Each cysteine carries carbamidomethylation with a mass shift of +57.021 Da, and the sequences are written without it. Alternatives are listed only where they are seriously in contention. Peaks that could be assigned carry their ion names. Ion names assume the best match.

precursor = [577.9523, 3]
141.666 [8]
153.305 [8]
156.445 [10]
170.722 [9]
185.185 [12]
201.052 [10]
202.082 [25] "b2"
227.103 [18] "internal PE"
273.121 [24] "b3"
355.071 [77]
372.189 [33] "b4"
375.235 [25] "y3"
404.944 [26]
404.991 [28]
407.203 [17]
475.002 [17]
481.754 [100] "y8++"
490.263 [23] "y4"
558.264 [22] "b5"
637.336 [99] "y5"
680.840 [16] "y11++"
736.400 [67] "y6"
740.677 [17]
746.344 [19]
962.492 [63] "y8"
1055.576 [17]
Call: NSAVWPDPEVFDSLR
Estimated confidence: very high, 99%
Modified residues: none
Molecular formula: C78H114N20O25
Precursor mass error: +5.0 ppm
Order not shown by the fragments: N1-S2, P6-D7, P8-E9, S13-R15

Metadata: Sample source (organism): Homo sapiens. Proteins were digested with trypsin. Ions fragmented via HCD.